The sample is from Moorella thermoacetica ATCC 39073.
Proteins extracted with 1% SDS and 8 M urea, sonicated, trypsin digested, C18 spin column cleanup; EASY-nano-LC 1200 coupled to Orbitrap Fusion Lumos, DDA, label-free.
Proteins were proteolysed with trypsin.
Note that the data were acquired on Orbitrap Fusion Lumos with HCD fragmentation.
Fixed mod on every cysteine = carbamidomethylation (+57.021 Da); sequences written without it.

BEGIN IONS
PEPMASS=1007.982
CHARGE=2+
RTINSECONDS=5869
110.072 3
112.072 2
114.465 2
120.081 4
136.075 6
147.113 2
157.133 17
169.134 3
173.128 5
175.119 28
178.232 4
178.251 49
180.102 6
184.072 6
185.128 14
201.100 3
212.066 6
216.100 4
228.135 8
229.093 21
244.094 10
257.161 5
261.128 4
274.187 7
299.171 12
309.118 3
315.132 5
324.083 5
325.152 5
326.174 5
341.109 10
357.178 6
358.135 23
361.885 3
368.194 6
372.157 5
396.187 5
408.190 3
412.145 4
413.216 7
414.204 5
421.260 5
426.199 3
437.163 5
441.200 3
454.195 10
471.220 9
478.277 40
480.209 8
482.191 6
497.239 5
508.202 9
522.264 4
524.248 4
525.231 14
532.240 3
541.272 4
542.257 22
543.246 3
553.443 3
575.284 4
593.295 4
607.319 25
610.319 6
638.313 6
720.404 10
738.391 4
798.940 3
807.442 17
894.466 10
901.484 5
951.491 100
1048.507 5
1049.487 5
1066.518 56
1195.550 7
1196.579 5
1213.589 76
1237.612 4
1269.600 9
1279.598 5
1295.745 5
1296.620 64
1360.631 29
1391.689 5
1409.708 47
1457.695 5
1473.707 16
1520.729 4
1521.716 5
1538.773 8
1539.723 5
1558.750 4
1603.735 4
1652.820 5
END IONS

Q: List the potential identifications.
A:
  ALNNELM[+15.9949]FDGSSIEGFVR - confident

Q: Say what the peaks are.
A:
- 175.119: y1
- 274.187: y2
- 421.260: y3
- 478.277: y4
- 607.319: y5
- 720.404: y6
- 807.442: y7
- 894.466: y8
- 951.491: y9
- 1066.518: y10
- 1213.589: y11
- 1360.631: y12
- 1473.707: y13
- 185.128: b2
- 299.171: b3
- 413.216: b4
- 542.257: b5
- 257.161: y2-NH3
- 1048.507: y10-H2O
- 1049.487: y10-NH3
- 1296.620: y12-CH4SO
- 1409.708: y13-CH4SO
- 396.187: b4-NH3
- 524.248: b5-H2O
- 525.231: b5-NH3
- 638.313: b6-NH3
- 157.133: a2
- 201.100: internal-NN-CO
- 216.100: internal-NE-CO
- 228.135: internal-LN
- 229.093: internal-NN
- 244.094: internal-NE
- 261.128: internal-LM[+15.9949]
- 357.178: internal-NEL
- 358.135: internal-NNE
- 471.220: internal-LNNE
- 120.081: F immonium

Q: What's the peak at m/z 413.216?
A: For m/z 413.216, the assignment is b4: the first 4 residues (ALNN), charge 1+.

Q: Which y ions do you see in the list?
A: y1, y2, y3, y4, y5, y6, y7, y8, y9, y10, y11, y12 and y13.

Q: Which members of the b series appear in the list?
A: b2, b3, b4 and b5.